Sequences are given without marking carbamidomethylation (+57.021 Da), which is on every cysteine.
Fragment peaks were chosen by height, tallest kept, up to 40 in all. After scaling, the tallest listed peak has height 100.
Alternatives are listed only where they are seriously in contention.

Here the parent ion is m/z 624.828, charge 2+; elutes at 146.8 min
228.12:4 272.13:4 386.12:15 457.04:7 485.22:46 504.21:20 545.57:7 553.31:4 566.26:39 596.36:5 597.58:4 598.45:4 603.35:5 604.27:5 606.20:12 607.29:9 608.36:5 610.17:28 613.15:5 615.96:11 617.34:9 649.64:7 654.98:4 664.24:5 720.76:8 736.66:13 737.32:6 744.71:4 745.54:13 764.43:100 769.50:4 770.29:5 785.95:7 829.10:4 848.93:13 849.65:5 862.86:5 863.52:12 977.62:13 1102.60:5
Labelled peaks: {"y4": 504.21, "y5": 617.34, "y6": 764.43, "y7": 863.52, "y8": 977.62, "b2": 272.13, "b3": 386.12, "b4": 485.22, "b6": 745.54, "b9": 1102.60, "a5": 604.27, "parent-H2O 2+": 615.96}
Call: [Carbamyl]-DINVFIDELK 85%; or something unlisted 15%
Elemental formula: C56H89N13O19
Monoisotopic mass: 1247.6398 Da
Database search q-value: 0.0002
Protein: Transcriptional repressor NrdR (nrdR, Q45549)
Residues: 136-145
Protein's organism: Bacillus subtilis

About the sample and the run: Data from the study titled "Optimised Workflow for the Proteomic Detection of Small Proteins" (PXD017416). The biological material was derived from Bacillus subtilis subsp. subtilis str. 168. Conditions of this sample: strain: 168 trp+; material: cells; extract: Lys-C digest; method: LTQ Orbitrap Elite, CID. Tandem mass spectra were obtained by CID. The fragment scans are low resolution (about ±0.5 m/z).